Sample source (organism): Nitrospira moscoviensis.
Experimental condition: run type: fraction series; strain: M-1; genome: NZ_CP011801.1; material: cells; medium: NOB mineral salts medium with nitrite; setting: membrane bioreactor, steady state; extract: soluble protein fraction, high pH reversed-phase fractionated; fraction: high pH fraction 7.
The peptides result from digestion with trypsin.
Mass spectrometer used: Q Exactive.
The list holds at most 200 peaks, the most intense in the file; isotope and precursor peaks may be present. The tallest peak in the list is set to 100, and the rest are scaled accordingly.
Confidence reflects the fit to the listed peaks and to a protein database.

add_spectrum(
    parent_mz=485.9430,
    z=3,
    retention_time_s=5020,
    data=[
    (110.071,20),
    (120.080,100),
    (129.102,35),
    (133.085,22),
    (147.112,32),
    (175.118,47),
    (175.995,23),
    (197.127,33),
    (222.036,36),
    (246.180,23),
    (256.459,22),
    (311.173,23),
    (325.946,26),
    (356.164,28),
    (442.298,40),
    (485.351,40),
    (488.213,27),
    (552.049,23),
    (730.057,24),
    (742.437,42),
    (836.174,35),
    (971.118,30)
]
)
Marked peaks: y7 = 742.437, y4 = 442.298, y1-H2O = 129.102, y1 = 147.112, b3-NH3 = 356.164, b4 = 488.213, y2 = 246.180
Proposed sequence: QLMDILSVNPVVK
Confidence in the match: good
Calculated mass: 1454.8167 Da | Mass error: -6.5 ppm | Share of listed intensity explained: 31% | Residues the ladder does not order: Q1-D4, S7-N9, P10-V11